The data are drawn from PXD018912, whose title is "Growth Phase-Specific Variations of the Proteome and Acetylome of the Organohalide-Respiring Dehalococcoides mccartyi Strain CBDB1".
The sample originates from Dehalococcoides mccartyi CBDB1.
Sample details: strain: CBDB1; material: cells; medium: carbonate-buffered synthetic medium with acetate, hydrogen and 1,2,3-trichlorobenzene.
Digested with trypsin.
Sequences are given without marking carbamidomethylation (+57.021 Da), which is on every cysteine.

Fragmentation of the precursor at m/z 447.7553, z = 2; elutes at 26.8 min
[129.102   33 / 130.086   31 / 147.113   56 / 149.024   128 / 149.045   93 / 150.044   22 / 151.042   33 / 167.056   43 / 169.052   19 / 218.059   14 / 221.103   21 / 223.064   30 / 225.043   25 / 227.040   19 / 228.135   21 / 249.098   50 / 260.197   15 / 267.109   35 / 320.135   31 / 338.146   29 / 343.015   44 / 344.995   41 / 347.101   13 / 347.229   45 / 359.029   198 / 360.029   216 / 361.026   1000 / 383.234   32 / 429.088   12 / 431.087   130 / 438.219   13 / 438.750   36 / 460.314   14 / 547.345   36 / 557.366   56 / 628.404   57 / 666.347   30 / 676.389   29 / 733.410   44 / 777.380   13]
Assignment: EHAPISIK
Estimated confidence: secure
Molecular formula: C40H67N11O12; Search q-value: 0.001; Protein match: 3-isopropylmalate dehydratase small subunit (leuD, A0A916KMD0); Location: 67-74
Peak labels: y_1-H2O+ 129.102 | y_1-NH3+ 130.086 | y_1+ 147.113 | b_2-H2O+ 249.098 | y_2+ 260.197 | b_2+ 267.109 | b_3-H2O+ 320.135 | b_3+ 338.146 | y_3+ 347.229 | y_7++ 383.234 | precursor-H2O++ 438.750 | y_4+ 460.314 | y_5+ 557.366 | y_6+ 628.404